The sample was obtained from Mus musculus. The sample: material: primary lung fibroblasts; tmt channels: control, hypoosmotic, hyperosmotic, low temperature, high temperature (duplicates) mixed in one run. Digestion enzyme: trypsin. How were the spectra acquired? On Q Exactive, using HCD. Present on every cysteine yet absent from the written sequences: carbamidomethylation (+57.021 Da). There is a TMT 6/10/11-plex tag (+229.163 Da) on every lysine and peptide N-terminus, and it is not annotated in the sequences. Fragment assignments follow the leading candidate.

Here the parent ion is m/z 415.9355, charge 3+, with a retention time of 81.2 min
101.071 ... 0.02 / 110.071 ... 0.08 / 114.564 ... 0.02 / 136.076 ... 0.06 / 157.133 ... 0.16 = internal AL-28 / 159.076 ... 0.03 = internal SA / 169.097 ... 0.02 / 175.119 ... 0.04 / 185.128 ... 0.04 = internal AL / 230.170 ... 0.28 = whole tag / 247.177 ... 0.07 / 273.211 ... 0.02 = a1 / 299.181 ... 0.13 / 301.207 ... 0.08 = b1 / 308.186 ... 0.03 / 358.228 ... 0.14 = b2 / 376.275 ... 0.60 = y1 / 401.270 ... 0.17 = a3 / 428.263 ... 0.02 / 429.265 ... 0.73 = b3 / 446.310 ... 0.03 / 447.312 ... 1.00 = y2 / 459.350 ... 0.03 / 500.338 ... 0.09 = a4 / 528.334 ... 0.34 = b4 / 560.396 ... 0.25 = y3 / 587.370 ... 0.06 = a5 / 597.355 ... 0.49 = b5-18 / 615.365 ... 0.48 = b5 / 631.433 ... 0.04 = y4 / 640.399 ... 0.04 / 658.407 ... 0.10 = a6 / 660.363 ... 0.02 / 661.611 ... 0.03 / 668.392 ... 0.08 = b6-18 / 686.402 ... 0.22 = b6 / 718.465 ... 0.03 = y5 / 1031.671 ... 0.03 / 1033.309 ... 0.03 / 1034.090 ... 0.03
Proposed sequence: AGAVSALAK [0.99]
Elemental formula: C50[13C]8H102N12[15N]2O15
Matched intensity: 88%
Cleavages seen: 8 of 8
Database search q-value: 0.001
From protein: Coatomer subunit gamma-1 (Copg1, Q9QZE5)
Location: 489-497
Organism: Mus musculus
Order not shown by the fragments: none